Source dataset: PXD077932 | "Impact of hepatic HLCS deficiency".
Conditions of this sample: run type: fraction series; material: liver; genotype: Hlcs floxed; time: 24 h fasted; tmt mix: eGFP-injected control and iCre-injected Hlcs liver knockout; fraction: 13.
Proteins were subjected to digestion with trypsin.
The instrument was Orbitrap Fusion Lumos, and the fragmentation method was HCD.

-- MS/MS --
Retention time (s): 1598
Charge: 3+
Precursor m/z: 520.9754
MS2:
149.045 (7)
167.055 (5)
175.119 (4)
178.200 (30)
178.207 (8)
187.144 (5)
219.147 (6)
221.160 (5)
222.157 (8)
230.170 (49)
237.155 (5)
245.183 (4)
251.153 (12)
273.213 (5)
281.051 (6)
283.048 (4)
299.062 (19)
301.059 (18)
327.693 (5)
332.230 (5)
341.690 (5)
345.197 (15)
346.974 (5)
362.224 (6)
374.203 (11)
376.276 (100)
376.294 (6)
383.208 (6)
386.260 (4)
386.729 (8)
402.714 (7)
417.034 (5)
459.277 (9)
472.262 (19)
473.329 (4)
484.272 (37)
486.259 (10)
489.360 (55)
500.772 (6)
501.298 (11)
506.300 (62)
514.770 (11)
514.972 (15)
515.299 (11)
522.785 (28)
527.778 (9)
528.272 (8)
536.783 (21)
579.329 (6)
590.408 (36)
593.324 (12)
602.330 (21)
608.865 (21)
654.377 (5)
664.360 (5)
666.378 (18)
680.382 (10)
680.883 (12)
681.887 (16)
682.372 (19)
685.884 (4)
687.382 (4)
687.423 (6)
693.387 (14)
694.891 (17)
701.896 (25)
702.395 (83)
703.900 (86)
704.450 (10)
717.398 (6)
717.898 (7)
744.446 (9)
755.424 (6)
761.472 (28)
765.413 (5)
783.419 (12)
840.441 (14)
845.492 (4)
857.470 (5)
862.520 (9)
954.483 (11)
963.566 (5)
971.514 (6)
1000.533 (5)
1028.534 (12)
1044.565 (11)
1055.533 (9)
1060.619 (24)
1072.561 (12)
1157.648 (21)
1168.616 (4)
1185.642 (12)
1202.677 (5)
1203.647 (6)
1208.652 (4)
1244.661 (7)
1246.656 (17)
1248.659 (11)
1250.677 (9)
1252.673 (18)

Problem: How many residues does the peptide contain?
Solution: 10 amino acid residues.

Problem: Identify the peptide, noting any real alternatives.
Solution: [TMT6plex]-DRPTTGNTLK[TMT6plex] [99%]

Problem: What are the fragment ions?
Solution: {"376.276": "y1", "489.360": "y2", "230.170": "intact tag", "484.272": "b2-NH3", "590.408": "y3", "761.472": "y5", "1060.619": "y8", "1157.648": "a9", "608.865": "y9 2+", "536.783": "b8 2+", "682.372": "b4-NH3", "345.197": "b1", "514.972": "p-H2O 3+", "840.441": "b6-NH3", "251.153": "b2 2+", "1072.561": "b8", "1185.642": "b9", "593.324": "b9 2+", "783.419": "b5-NH3", "954.483": "b7-NH3", "515.299": "p-NH3 3+", "1044.565": "a8", "501.298": "b2", "486.259": "b7 2+", "704.450": "y4", "862.520": "y6", "527.778": "b8-H2O 2+", "1055.533": "b8-NH3", "744.446": "y5-NH3", "528.272": "b8-NH3 2+", "971.514": "b7", "687.423": "y4-NH3", "963.566": "y7", "341.690": "b4-NH3 2+", "857.470": "b6", "845.492": "y6-NH3", "1168.616": "b9-NH3", "245.183": "y2 2+"}

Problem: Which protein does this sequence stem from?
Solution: Calcium uptake protein 1, mitochondrial (Micu1, Q8VCX5), residues 264 to 273.